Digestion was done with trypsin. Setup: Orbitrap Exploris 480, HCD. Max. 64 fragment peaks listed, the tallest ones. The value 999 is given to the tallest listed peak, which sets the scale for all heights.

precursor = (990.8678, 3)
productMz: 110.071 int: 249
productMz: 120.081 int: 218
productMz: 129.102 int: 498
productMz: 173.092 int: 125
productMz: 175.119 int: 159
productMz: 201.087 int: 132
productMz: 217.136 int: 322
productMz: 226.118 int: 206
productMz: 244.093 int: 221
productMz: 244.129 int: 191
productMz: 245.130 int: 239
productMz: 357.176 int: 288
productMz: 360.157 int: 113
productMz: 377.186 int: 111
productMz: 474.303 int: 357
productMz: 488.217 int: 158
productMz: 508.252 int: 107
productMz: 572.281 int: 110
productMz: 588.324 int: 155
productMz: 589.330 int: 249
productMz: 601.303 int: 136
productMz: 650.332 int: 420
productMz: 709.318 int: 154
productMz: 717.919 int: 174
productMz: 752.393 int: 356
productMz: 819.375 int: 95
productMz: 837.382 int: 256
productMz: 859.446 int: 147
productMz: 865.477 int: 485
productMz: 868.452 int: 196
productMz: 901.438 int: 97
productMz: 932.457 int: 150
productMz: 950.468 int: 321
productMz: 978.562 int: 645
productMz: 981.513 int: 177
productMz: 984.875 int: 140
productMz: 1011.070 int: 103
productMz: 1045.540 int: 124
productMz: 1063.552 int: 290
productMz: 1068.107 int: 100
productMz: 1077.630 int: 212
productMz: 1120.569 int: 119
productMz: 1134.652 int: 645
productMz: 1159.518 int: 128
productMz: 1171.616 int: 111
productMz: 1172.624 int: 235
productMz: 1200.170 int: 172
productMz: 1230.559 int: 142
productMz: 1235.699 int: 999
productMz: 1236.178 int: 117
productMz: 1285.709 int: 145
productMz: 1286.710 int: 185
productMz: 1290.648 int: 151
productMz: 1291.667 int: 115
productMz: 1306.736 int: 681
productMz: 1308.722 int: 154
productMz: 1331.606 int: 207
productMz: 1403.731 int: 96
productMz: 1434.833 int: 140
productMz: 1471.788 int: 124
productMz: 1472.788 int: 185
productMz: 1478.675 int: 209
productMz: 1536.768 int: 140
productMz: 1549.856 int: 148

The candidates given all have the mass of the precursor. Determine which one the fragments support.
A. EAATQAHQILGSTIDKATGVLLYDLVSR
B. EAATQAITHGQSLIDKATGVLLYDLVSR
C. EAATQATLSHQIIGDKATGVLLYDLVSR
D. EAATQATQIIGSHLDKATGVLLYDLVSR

A. Matched fragment ions of the b and y series: 22 for A, 17 for B, 17 for C and 18 for D.

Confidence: 0.99
Fragment assignments: 110.071 -> imm H, 173.092 -> a2, 175.119 -> y1, 201.087 -> b2, 244.129 -> a3, 474.303 -> y4, 589.330 -> y5, 717.919 -> y13++, 752.393 -> y6, 819.375 -> b8-H2O, 837.382 -> b8, 859.446 -> b17-H2O++, 865.477 -> y7, 868.452 -> b17++, 932.457 -> b9-H2O, 950.468 -> b9, 978.562 -> y8, 1011.070 -> y19++, 1045.540 -> b10-H2O, 1063.552 -> b10, 1077.630 -> y9, 1120.569 -> b11, 1134.652 -> y10, 1200.170 -> y22++, 1235.699 -> y11, 1290.648 -> b13-H2O, 1306.736 -> y12, 1403.731 -> b14-H2O, 1434.833 -> y13, 1536.768 -> b15, 1549.856 -> y14
Likely also present: MLDQLLANGC[Carbamidomethyl]FDIFTAEENHPFC[Carbamidomethyl]VK/3 at m/z 990.46, with 245.130 -> b2, 360.157 -> b3, 488.217 -> b4, 601.303 -> b5, 650.332 -> y5, 901.438 -> y7, 1159.518 -> y9, 1230.559 -> y10, 1331.606 -> y11, 1478.675 -> y12